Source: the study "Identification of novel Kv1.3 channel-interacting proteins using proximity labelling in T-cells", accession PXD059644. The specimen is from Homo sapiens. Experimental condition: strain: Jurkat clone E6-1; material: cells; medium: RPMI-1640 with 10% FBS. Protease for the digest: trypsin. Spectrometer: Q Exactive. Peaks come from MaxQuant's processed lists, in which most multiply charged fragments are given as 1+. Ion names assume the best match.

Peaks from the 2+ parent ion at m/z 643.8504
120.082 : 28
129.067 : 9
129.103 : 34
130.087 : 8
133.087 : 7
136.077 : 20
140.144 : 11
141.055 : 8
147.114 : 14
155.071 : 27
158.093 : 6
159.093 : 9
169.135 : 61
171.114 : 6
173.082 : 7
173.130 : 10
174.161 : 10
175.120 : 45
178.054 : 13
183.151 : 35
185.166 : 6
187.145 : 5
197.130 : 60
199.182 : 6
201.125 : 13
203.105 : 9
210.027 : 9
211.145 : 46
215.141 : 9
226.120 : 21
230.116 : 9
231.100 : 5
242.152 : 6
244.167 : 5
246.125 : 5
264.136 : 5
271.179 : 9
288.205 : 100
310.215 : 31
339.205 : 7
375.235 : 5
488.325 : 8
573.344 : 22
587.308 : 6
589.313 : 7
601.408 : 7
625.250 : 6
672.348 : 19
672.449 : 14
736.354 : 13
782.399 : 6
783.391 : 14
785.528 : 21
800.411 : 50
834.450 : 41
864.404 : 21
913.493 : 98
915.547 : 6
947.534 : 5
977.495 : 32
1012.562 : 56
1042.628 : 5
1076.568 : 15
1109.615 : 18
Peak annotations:
y1	175.120
y2	288.205
y4	589.313
y5	736.354
y6	864.404
y7	977.495
y8	1076.568
y9^2	587.308
b2	211.145
b3	310.215
y1-17	158.093
y2-17	271.179
y5-64	672.348
y6-64	800.411
y7-64	913.493
y8-64	1012.562
y9-64	1109.615
a2	183.151
imm(W)	159.093
Best candidate: LPVIQM[Oxidation]WDLR (prob. 0.99)
Molecular formula: C59H95N15O15S
Monoisotopic mass: 1285.6853 Da
Mass error: +0.8 ppm
Intensity explained: 50%
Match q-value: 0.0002
From protein: Protein transport protein Sec31A (SEC31A, O94979)
Residues: 238-247
Protein's organism: Homo sapiens
Precursor neutral mass: 1285.686 Da